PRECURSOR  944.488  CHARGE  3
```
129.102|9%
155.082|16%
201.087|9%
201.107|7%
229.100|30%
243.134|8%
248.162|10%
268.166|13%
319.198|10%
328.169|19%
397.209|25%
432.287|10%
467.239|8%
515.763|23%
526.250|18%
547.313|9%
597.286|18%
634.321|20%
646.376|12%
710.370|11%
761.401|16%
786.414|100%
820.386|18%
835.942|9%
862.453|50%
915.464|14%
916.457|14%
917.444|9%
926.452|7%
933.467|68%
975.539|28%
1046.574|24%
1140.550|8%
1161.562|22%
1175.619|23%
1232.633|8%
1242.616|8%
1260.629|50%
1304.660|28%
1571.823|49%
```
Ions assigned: 248.162 y2, 319.198 y3, 432.287 y4, 547.313 y5, 646.376 y6, 761.401 y7, 862.453 y8, 975.539 y9, 1046.574 y10, 1175.619 y11, 1304.660 y12, 1571.823 y15, 786.414 y15²⁺, 835.942 y16²⁺, 201.087 b2, 820.386 b7, 933.467 b8, 467.239 b8²⁺, 515.763 b9²⁺, 1161.562 b10, 1260.629 b11, 129.102 y1-H2O, 526.250 b5-NH3, 915.464 b8-H2O, 1242.616 b11-H2O, 1232.633 a11, 155.082 int(PG), 201.107 int(PM-CO), 229.100 int(PM), 243.134 int(IE), 268.166 int(PGI), 328.169 int(PMV), 397.209 int(PGIE), 597.286 int(PGIEEA)
Call: EAVKDYNIPMVPGIEEAITDVDLATK
Probability: 99%
Modifications: none
Elemental formula: C125H203N29O43S
Calculated monoisotopic mass: 2830.4310 Da
Backbone bonds with an ion: 17 of 25
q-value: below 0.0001
Protein match: Pyruvate carboxylase (Celly_2420, F0RHH1)
Location: 120-145

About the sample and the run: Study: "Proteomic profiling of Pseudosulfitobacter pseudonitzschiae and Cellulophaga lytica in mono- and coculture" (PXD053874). Species in the dataset: Cellulophaga lytica and Pseudosulfitobacter pseudonitzschiae. Conditions of this sample: material: cells from agar colonies; medium: RMAR agar (1.2% agar). Proteins were cut into peptides with trypsin. The measurements used Orbitrap Exploris 480 as the mass spectrometer and HCD for fragmentation.